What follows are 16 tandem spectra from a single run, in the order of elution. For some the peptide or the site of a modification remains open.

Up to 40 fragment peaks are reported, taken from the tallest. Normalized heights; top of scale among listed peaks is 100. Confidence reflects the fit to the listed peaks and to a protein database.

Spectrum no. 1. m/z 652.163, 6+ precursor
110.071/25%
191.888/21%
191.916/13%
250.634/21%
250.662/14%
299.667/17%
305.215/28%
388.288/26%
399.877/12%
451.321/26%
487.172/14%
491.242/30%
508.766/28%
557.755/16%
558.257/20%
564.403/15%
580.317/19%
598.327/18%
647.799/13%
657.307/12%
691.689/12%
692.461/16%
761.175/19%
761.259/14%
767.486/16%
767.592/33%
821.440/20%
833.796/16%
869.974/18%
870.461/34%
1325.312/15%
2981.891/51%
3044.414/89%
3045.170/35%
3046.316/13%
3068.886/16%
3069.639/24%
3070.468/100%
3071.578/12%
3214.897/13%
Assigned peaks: 451.321: y1; 564.403: y2; 692.461: y3; 821.440: y11++; 869.974: y12++; 580.317: y12+++; 598.327: b3-H3PO4; 299.667: b3-H3PO4++; 557.755: b7-H3PO4++; 110.071: imm(H); 305.215: cleaved tag; 558.257: b7-H3PO4++ isotope
Top hit: (tmtpro)-SHS(ph)PTHT(ph)PTPETK(tmtpro)PPTEDELHQQIK(tmtpro), probability 0.30; alternatively (tmtpro)-S(ph)HSPTHT(ph)PTPETK(tmtpro)PPTEDELHQQIK(tmtpro), probability 0.30; alternatively (tmtpro)-SHS(ph)PT(ph)HTPTPETK(tmtpro)PPTEDELHQQIK(tmtpro), probability 0.15; alternatively (tmtpro)-S(ph)HSPT(ph)HTPTPETK(tmtpro)PPTEDELHQQIK(tmtpro), probability 0.10
Same sequence; the site is what is uncertain.
Protein match: Regulator of G-protein signaling 7 (Rgs7, O54829) | Protein positions: 239-263

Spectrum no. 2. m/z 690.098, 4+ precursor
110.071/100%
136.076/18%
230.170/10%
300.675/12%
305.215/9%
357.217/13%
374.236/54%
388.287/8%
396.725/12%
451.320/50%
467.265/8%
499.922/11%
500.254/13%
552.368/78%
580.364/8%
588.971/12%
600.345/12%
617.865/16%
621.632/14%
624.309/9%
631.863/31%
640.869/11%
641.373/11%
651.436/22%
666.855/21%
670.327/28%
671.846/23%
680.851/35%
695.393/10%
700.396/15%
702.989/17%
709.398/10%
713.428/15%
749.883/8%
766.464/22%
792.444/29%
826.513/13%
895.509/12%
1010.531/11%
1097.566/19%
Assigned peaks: 451.320: y1; 552.368: y2; 651.436: y3; 766.464: y4; 895.509: y5; 1010.531: y6; 1097.566: y7; 624.309: b9++; 680.851: b10++; 499.922: b11+++; 621.632: b14+++; 702.989: b16+++; 631.863: b10-H3PO4++; 671.846: b10-H2O++; 700.396: b11-H3PO4++; 110.071: imm(H); 136.076: imm(Y); 305.215: cleaved tag; 500.254: b11+++ isotope
Top hit: (tmtpro)-S(ph)PPRPSPGSLHYSDEDVTK(tmtpro), probability 0.95
Modified residues: a TMTpro tag on the N-terminus, phosphorylation on S1 and a TMTpro tag on K19 | Chemical formula: C105[13C]14H188N27[15N]4O41P | Matched intensity: 61% | Bond coverage: 10 of 18 | Protein match: Protein sidekick-2 (Sdk2, Q6V4S5) | Protein positions: 2018-2036 | Residues whose order the peaks leave open: S1-S9

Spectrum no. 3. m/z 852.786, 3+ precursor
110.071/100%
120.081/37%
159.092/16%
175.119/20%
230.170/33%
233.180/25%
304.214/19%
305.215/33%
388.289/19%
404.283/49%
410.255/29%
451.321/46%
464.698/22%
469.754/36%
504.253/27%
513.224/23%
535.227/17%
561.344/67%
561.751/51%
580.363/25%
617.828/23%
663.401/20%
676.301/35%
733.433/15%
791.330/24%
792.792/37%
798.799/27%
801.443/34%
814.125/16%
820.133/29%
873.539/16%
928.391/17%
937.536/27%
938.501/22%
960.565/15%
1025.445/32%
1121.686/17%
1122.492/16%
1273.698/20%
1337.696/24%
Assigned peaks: 451.321: y1; 580.363: y2; 937.536: y5; 1337.696: y9; 663.401: y3-CH4SO; 873.539: y5-CH4SO; 960.565: y6-CH4SO; 1273.698: y9-CH4SO; 1121.686: b5-H3PO4; 561.344: b5-H3PO4++; 820.133: prec-H3PO4+++; 305.215: cleaved tag
Top hit: (tmtpro)-EVK(tmtpro)SS(ph)PSESPLM(ox)EK(tmtpro), probability 0.70; alternatively (tmtpro)-EVK(tmtpro)S(ph)SPSESPLM(ox)EK(tmtpro), probability 0.20
Same sequence; the site is what is uncertain.
Protein match: Sodium-dependent phosphate transporter 1 (Slc20a1, Q61609) | Protein positions: 265-278

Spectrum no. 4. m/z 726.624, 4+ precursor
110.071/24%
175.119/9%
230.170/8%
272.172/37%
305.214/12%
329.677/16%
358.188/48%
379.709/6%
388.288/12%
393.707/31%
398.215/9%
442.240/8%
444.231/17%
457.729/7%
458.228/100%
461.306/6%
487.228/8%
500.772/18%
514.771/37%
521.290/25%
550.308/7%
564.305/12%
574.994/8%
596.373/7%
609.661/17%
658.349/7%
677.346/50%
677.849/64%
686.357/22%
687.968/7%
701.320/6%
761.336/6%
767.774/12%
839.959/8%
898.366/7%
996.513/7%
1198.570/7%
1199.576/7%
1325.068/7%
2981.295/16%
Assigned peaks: 175.119: y1; 272.172: y2; 898.366: y8; 521.290: b2; 658.349: b3; 329.677: b3++; 358.188: b4++; 393.707: b5++; 458.228: b6++; 514.771: b7++; 564.305: b8++; 574.994: b10+++; 442.240: y4-H3PO4; 701.320: y7-H3PO4; 996.513: y10-H3PO4; 839.959: y13-H3PO4++; 596.373: internal YK(tmtpro); 110.071: imm(H); 305.214: cleaved tag
Top hit: (tmtpro)-TDHGAEIVYK(tmtpro)SPVVSGDTS(ph)PR, probability 0.90; alternatively (tmtpro)-TDHGAEIVYK(tmtpro)SPVVSGDT(ph)SPR, probability 0.05
Same sequence; the site is what is uncertain.
Modified residues: a TMTpro tag on the N-terminus, a TMTpro tag on K10 and phosphorylation on S19 | Chemical formula: C111[13C]14H202N29[15N]4O43P | Matched intensity: 57% | Bond coverage: 11 of 20 | Protein match: Microtubule-associated protein tau (Mapt, P10637) | Protein positions: 678-698 | Residues whose order the peaks leave open: T1-D2, Y9-K10, S11-V13, V14-S19

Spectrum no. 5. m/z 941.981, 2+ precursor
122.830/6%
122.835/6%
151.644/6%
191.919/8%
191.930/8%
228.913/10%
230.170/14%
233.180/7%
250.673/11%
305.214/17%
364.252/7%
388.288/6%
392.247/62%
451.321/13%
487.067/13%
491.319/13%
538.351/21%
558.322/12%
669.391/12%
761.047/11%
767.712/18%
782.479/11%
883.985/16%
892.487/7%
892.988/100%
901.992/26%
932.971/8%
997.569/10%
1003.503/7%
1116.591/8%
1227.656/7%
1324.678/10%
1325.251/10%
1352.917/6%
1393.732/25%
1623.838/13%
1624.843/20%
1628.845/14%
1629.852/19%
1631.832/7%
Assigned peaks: 451.321: y1; 538.351: y2; 669.391: y3; 782.479: y4; 997.569: y6; 1227.656: y8; 392.247: b1; 1393.732: y10-H3PO4; 558.322: b3-H3PO4; 1003.503: b7-H3PO4; 1116.591: b8-H3PO4; 364.252: a1; 892.988: prec-H3PO4++; 932.971: prec-H2O++; 305.214: cleaved tag
Top hit: (tmtpro)-SPS(ph)TESQLMSK(tmtpro), probability 0.95
Modified residues: a TMTpro tag on the N-terminus, phosphorylation on S3 and a TMTpro tag on K11 | Chemical formula: C64[13C]14H134N15[15N]4O29PS | Matched intensity: 53% | Bond coverage: 7 of 10 | Protein match: Beta-adducin (Add2, Q9QYB8) | Protein positions: 530-540 | Residues whose order the peaks leave open: P2-S3, T4-E5, S6-Q7

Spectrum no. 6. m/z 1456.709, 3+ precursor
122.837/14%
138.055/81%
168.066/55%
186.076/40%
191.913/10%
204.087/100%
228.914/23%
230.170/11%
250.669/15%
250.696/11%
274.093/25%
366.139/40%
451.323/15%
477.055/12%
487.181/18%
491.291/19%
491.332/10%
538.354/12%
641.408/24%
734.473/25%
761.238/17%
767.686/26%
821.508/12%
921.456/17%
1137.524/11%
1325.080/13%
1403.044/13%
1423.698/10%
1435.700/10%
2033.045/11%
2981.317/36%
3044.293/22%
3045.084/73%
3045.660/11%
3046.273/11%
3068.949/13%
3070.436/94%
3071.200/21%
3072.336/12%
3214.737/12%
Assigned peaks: 451.323: y1; 538.354: y2; 734.473: y4; 821.508: y5; 921.456: b6; 1137.524: b8
Top hit: (tmtpro)-TSPDTDSEM(ox)LIDQS(ph)PSDDK(tmtpro)GHTEENLSPVSK(tmtpro), probability 0.35; alternatively (tmtpro)-TSPDTDSEM(ox)LIDQSPS(ph)DDK(tmtpro)GHTEENLSPVSK(tmtpro), probability 0.10; alternatively (tmtpro)-TSPDTDSEM(ox)LIDQSPSDDK(tmtpro)GHT(ph)EENLSPVSK(tmtpro), probability 0.05
Same sequence; the site is what is uncertain.

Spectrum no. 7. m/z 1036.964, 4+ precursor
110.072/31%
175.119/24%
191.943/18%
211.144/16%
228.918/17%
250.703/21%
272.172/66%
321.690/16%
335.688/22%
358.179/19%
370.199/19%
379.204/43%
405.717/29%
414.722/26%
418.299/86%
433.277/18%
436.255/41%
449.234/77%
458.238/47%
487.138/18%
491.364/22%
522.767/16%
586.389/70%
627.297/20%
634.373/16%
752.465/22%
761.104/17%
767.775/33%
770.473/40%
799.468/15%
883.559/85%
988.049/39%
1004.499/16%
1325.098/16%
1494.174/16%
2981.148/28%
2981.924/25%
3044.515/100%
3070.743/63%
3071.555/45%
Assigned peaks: 175.119: y1; 272.172: y2; 436.255: b1; 335.688: b3++; 379.204: b4++; 414.722: b5++; 458.238: b6++; 370.199: b4-H2O++; 405.717: b5-H2O++; 449.234: b6-H2O++; 522.767: b7-H2O++; 110.072: imm(H)
Top hit: (tmtpro)-MPHSASFPDVDTTSNYHAQDYGSALSLQDHES(ph)PR, probability 0.30; alternatively (tmtpro)-MPHSASFPDVDTTSNY(ph)HAQDYGSALSLQDHESPR, probability 0.10; alternatively (tmtpro)-MPHSASFPDVDTTSNYHAQDY(ph)GSALSLQDHESPR, probability 0.05; alternatively (tmtpro)-MPHS(ph)ASFPDVDTTSNYHAQDYGSALSLQDHESPR, probability 0.05
Same sequence; the site is what is uncertain.

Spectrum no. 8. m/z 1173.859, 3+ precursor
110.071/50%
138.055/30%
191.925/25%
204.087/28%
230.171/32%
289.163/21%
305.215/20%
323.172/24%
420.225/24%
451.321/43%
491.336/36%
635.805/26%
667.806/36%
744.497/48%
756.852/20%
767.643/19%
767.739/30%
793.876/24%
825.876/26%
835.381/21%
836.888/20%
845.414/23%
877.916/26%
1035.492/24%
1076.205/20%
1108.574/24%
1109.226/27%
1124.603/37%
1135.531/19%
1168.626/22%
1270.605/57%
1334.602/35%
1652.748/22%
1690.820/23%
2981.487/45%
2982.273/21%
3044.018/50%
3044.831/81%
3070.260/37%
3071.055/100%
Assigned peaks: 289.163: y2; 1334.602: y12; 667.806: y12++; 756.852: b11++; 1270.605: y12-CH4SO; 635.805: y12-CH4SO++; 110.071: imm(H); 305.215: cleaved tag
Top hit: (tmtpro)-SLTEM(ox)SSDFGHSS(ph)PPPQPPSM(ox)NSLSSENR, probability 0.30; alternatively (tmtpro)-SLTEM(ox)S(ph)SDFGHSSPPPQPPSM(ox)NSLSSENR, probability 0.10; alternatively (tmtpro)-SLTEM(ox)SSDFGHS(ph)SPPPQPPSM(ox)NSLSSENR, probability 0.10
Same sequence; the site is what is uncertain.

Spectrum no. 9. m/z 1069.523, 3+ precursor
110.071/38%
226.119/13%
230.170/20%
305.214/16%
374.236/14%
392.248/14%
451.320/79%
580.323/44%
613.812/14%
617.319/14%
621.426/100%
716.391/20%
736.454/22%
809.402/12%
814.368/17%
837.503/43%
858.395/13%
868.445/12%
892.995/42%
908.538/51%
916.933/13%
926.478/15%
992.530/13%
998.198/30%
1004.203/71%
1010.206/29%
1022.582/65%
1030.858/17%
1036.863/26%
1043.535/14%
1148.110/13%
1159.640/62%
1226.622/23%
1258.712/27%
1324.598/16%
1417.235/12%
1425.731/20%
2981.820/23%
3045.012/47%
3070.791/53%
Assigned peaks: 451.320: y1; 621.426: y3; 736.454: y4; 837.503: y5; 908.538: y6; 1022.582: y7; 1159.640: y8; 580.323: y8++; 1258.712: y9; 892.995: y14++; 1148.110: y18++; 392.248: b1; 814.368: b5-H3PO4; 1324.598: b9-H3PO4; 1036.863: prec-H3PO4+++; 226.119: internal PQ; 110.071: imm(H); 305.214: cleaved tag
Top hit: (tmtpro)-SSS(ph)S(ph)VHLMEPQTTVVHNATDGIK(tmtpro), probability 0.30; alternatively (tmtpro)-SS(ph)S(ph)SVHLMEPQTTVVHNATDGIK(tmtpro), probability 0.30; alternatively (tmtpro)-SS(ph)SS(ph)VHLMEPQTTVVHNATDGIK(tmtpro), probability 0.20
Same sequence; the site is what is uncertain.
Protein match: Calcium/calmodulin-dependent protein kinase II gamma (Camk2g, A0A286YCB8) | Protein positions: 161-183

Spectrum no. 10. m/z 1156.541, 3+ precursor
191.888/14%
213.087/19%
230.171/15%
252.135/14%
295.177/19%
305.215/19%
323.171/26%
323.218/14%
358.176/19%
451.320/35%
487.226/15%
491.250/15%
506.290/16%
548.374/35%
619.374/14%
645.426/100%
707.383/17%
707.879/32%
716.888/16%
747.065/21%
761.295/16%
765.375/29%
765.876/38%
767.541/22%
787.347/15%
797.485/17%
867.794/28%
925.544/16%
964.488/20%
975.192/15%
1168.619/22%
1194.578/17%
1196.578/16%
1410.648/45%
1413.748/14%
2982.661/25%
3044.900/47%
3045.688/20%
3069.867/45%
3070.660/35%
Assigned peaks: 451.320: y1; 548.374: y2; 645.426: y3; 323.218: y3++; 765.375: y11++; 506.290: b3; 619.374: b4; 964.488: b7; 1194.578: b9; 1410.648: b11; 358.176: internal PPY; 305.215: cleaved tag; 765.876: y11++ isotope
Top hit: (tmtpro)-GGSLGC(cam)QTETDPDTQSPPYMGATS(ph)PPK(tmtpro), probability 0.70; alternatively (tmtpro)-GGSLGC(cam)QTETDPDTQSPPY(ph)MGATSPPK(tmtpro), probability 0.10; alternatively (tmtpro)-GGSLGC(cam)QTETDPDTQSPPYMGAT(ph)SPPK(tmtpro), probability 0.05
Same sequence; the site is what is uncertain.
Protein match: Protein piccolo (Pclo, Q9QYX7) | Protein positions: 3491-3517

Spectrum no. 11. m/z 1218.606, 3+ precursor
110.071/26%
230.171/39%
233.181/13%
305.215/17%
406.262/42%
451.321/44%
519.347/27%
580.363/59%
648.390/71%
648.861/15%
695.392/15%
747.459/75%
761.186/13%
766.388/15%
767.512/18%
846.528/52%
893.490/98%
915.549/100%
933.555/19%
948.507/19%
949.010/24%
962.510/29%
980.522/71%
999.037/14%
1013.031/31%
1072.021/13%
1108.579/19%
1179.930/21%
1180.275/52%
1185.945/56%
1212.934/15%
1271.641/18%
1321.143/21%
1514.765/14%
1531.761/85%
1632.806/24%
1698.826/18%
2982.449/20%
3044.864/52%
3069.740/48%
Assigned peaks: 451.321: y1; 580.363: y2; 695.392: y3; 893.490: y5; 980.522: y6; 1108.579: y7; 1271.641: y8; 1531.761: y10; 766.388: y10++; 1632.806: y11; 1072.021: y17++; 1321.143: y22++; 406.262: b1; 519.347: b2; 648.390: b3; 747.459: b4; 846.528: b5; 962.510: y6-H2O; 915.549: b6-H3PO4; 1013.031: b18-H3PO4++; 1185.945: prec-H3PO4+++; 1212.934: prec-NH3+++; 110.071: imm(H); 305.215: cleaved tag
Top hit: (tmtpro)-TLEVVS(ph)PSQSVTGSAGHTPYYQSPTDEK(tmtpro), probability 0.65; alternatively (tmtpro)-TLEVVSPS(ph)QSVTGSAGHTPYYQSPTDEK(tmtpro), probability 0.20; alternatively (tmtpro)-TLEVVSPSQS(ph)VTGSAGHTPYYQSPTDEK(tmtpro), probability 0.10
Same sequence; the site is what is uncertain.
Protein match: Microtubule-associated protein 1B (Map1b, P14873) | Protein positions: 1312-1339

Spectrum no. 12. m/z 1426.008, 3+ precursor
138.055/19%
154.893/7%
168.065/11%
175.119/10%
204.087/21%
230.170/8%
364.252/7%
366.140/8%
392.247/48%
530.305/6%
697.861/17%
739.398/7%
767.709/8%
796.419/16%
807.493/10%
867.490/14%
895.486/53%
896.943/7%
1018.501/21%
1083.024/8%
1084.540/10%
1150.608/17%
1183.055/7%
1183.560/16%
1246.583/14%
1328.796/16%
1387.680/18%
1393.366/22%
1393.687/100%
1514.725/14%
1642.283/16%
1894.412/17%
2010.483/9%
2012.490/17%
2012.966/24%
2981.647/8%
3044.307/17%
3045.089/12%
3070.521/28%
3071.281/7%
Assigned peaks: 175.119: y1; 530.305: y4; 1084.540: y10; 697.861: y13++; 1018.501: y20++; 1083.024: y21++; 1183.055: y23++; 392.247: b1; 739.398: b4; 796.419: b5; 895.486: b6; 1150.608: b9; 1514.725: y30-H3PO4++; 1642.283: y33-H3PO4++; 364.252: a1; 867.490: a6; 1183.560: y23++ isotope
Top hit: (tmtpro)-SPSYGVPSAPPTLEGS(ph)AEEPFPGGGEGPRPGPSSEQLNR, probability 0.65; alternatively (tmtpro)-SPSYGVPSAPPT(ph)LEGSAEEPFPGGGEGPRPGPSSEQLNR, probability 0.20
Same sequence; the site is what is uncertain.
Protein match: Mitochondrial outer membrane protein SLC25A46 (Slc25a46, Q9CQS4) | Protein positions: 61-99

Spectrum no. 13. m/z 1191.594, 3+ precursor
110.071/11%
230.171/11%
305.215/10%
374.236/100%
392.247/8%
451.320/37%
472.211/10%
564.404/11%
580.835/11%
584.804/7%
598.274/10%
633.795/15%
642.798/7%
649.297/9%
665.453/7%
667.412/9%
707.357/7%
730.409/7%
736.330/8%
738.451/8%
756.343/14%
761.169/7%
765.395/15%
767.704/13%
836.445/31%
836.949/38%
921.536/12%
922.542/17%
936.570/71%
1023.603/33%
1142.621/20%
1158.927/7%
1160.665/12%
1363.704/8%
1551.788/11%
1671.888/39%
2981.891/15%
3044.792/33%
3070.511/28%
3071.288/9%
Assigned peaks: 451.320: y1; 564.404: y2; 665.453: y3; 936.570: y6; 1023.603: y7; 1160.665: y8; 580.835: y8++; 730.409: y11++; 1671.888: y13; 836.445: y13++; 472.211: b1; 765.395: b4; 667.412: b4-H3PO4; 738.451: b5-H3PO4; 1158.927: prec-H3PO4+++; 649.297: internal PDALDH; 110.071: imm(H); 305.215: cleaved tag; 836.949: y13++ isotope
Top hit: (tmtpro)-S(ph)PPVAM(ox)ETASTGMAAVPDALDHSPSSTLK(tmtpro), probability 0.85; alternatively (tmtpro)-S(ph)PPVAMETASTGM(ox)AAVPDALDHSPSSTLK(tmtpro), probability 0.05
Same sequence; the site is what is uncertain.
Modified residues: a TMTpro tag on the N-terminus, phosphorylation on S1, oxidation on M6 and a TMTpro tag on K29 | Chemical formula: C137[13C]14H249N34[15N]4O54PS2 | Matched intensity: 51% | Bond coverage: 10 of 28 | Protein match: Reticulon-1 (Rtn1, Q8K0T0) | Protein positions: 70-98 | Residues whose order the peaks leave open: P2-V4, A5-V16, P17-D18, A19-D21, P24-S26

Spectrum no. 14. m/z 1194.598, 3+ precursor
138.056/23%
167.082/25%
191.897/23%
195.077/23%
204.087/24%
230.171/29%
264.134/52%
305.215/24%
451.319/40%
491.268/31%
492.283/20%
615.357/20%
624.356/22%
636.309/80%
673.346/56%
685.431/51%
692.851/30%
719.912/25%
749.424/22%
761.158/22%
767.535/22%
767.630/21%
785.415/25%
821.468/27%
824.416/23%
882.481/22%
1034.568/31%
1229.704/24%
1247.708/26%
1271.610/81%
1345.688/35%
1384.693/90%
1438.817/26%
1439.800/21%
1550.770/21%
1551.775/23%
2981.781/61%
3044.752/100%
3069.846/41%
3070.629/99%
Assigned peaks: 451.319: y1; 685.431: y3; 1345.688: y9; 673.346: y9++; 785.415: b4; 1271.610: b8; 636.309: b8++; 1384.693: b9; 692.851: b9++; 1247.708: y9-H3PO4; 624.356: y9-H3PO4++; 821.468: y13-H3PO4++; 1550.770: b11-H3PO4; 824.416: b12-H3PO4++; 492.283: internal PPPLS; 305.215: cleaved tag; 1551.775: b11-H3PO4 isotope
Top hit: (tmtpro)-EVHDELEDLPS(ph)PPPPLSPPPTTS(ph)PHK(tmtpro), probability 0.65; alternatively (tmtpro)-EVHDELEDLPSPPPPLS(ph)PPPTTS(ph)PHK(tmtpro), probability 0.10
Same sequence; the site is what is uncertain.

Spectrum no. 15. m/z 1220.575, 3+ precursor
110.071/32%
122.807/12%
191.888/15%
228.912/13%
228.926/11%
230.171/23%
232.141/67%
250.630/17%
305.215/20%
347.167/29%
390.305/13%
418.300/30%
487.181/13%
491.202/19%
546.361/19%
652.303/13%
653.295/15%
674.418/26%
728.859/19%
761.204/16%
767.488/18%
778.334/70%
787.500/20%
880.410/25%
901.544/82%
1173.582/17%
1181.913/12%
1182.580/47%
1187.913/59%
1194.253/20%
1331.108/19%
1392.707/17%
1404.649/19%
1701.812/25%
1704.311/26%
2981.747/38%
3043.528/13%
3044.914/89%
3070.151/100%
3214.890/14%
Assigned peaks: 232.141: y2; 347.167: y3; 778.334: y8; 728.859: y11++; 880.410: y14++; 418.300: b1; 546.361: b3; 674.418: b5; 787.500: b6; 901.544: b7; 1331.108: y23-H3PO4++; 1392.707: b22-H3PO4++; 390.305: a1; 1187.913: prec-H3PO4+++; 305.215: cleaved tag
Top hit: (tmtpro)-LGAGALNPGS(ph)YASLEDTSDK(tmtpro)MDGTASDDGR, probability 0.55; alternatively (tmtpro)-LGAGALNPGSYAS(ph)LEDTSDK(tmtpro)MDGTASDDGR, probability 0.30
Same sequence; the site is what is uncertain.
Protein match: CLIP-associating protein 2 (Clasp2, Q8BRT1) | Protein positions: 401-430

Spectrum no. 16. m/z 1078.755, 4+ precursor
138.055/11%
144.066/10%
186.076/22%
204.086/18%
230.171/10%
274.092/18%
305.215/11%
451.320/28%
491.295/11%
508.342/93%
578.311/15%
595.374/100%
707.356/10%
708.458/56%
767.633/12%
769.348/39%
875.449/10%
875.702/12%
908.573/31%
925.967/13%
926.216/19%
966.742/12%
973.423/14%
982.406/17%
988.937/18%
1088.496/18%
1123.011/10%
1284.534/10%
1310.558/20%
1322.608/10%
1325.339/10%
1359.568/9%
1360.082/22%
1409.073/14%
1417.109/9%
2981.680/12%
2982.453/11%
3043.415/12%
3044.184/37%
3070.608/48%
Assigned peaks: 451.320: y1; 508.342: y2; 595.374: y3; 708.458: y4; 908.573: y6; 578.311: b3; 707.356: b4; 982.406: b6; 1284.534: b10; 769.348: b12++; 1088.496: b18++; 1123.011: b19-H3PO4++; 1417.109: b25-H3PO4++; 305.215: cleaved tag
Top hit: (tmtpro)-SADEC(cam)DGGSTPRPPEDSLS(ph)GDSDVDTASTISLLSGK(tmtpro), probability 0.40; alternatively (tmtpro)-SADEC(cam)DGGSTPRPPEDSLSGDS(ph)DVDTASTISLLSGK(tmtpro), probability 0.25; alternatively (tmtpro)-SADEC(cam)DGGSTPRPPEDS(ph)LSGDSDVDTASTISLLSGK(tmtpro), probability 0.10; alternatively (tmtpro)-SADEC(cam)DGGSTPRPPEDSLSGDSDVDTAS(ph)TISLLSGK(tmtpro), probability 0.05
Same sequence; the site is what is uncertain.
Protein match: Centrosomal protein of 170 kDa protein B (Cep170b, Q80U49) | Protein positions: 926-961

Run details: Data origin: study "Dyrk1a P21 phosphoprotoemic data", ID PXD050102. Sample organism: Mus musculus. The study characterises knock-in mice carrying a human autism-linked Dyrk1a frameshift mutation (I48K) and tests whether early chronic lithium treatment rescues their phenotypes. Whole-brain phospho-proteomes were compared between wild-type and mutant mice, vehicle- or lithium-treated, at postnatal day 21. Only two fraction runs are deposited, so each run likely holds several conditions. Sample details: material: whole brain; time: postnatal day 21; extract: phosphopeptide immunoaffinity enrichment. Digestion enzyme: trypsin. Setup: Orbitrap Fusion, HCD.